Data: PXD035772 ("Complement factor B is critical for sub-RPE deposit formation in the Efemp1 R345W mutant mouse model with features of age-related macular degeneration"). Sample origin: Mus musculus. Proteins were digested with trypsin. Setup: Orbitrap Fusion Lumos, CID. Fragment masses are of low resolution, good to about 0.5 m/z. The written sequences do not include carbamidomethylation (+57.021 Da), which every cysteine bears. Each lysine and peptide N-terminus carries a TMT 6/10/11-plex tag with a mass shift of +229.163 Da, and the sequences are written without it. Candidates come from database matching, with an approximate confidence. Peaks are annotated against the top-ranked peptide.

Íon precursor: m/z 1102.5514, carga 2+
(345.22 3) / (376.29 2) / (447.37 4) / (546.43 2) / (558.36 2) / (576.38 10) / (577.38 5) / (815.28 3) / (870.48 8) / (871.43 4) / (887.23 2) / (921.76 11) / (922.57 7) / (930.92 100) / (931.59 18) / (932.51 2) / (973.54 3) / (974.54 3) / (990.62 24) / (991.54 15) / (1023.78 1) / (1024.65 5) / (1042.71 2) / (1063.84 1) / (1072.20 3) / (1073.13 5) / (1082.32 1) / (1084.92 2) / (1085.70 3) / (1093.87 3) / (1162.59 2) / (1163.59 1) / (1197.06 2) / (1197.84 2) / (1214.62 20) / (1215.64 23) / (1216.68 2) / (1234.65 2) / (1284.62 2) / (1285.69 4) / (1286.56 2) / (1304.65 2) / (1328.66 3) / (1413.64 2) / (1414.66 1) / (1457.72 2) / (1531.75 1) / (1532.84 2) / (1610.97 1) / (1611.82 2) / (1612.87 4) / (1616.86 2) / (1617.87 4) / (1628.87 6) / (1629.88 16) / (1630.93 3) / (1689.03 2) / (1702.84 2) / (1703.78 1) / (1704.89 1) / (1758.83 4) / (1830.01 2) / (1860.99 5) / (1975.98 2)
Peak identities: y16 2+ 930.92 | y7 990.62 | y10-H2O 1215.64 | b10 1214.62 | y7 13C 991.54 | y16-H2O 2+ 921.76 | y3 576.38 | b15-H2O 2+ 870.48 | b14 1628.87 | b8-H2O 1024.65 | y2 447.37 | y7-NH3 973.54 | b1 345.22 | b11 1328.66 | y3-H2O 558.36 | y1 376.29 | b14-NH3 1611.82 | y9 1162.59 | y11 1304.65 | y9 13C 1163.59
Top hit: DSRPSQAAGDNQGDEAK [0.99]
Mods: only the fixed ones
Elemental formula: C83[13C]8H148N26[15N]2O35
Monoisotopic mass: 2203.0871 Da
Precursor mass error: +0.5 ppm
Explained intensity: 64%
Bond coverage: 8 of 16
From protein: Thyroid hormone receptor-associated protein 3 (Thrap3, Q569Z6)
Location: 186-202
Taxon: Mus musculus
Neutral mass: 2203.088 Da
Order not shown by the fragments: S2-Q6, G9-D10, Q12-D14